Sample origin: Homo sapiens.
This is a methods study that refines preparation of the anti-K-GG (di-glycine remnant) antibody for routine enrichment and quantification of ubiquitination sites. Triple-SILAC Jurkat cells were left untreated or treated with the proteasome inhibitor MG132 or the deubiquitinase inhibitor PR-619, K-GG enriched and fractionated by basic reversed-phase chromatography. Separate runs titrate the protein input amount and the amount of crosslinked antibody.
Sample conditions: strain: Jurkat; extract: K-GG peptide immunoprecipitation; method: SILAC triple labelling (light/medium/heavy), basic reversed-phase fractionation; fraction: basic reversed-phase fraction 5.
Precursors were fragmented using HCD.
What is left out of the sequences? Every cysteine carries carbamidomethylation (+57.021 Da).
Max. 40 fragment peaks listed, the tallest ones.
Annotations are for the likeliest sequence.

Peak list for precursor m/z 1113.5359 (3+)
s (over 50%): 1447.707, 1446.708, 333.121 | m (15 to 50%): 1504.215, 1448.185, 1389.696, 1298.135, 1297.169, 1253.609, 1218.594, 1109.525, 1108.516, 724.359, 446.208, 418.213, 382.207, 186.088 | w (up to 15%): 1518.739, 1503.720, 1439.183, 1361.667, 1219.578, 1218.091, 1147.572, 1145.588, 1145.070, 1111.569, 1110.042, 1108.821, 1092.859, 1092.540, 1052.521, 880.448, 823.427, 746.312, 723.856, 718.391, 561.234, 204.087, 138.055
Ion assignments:
mz,ion
718.391,y7
1446.708,y14
723.856,y14²⁺
823.427,y16²⁺
880.448,y17²⁺
1218.091,y23²⁺
1389.696,y27²⁺
1503.720,y29²⁺
186.088,b3
333.121,b4
446.208,b5
561.234,b6
746.312,b8
1253.609,b25²⁺
382.207,b5-CH4SO
418.213,a5
724.359,y14²⁺ M+1
1218.594,y23²⁺ M+1
1447.707,y14 M+1
1504.215,y29²⁺ M+1
Rank 1: GGAM[Oxidation]IDGQSAFANETLNKAPGMNTIDQGMAALK (confidence 90%)
Modified residues: oxidation on M4
Mass error: +3.5 ppm
Explained intensity: 67%
Backbone bonds with an ion: 11 of 32
Neutral mass: 3337.586 Da
Residues the ladder does not order: G1-A3, G7-Q8, S9-A10, F11-L16, K18-A19, P20-I25, Q27-K33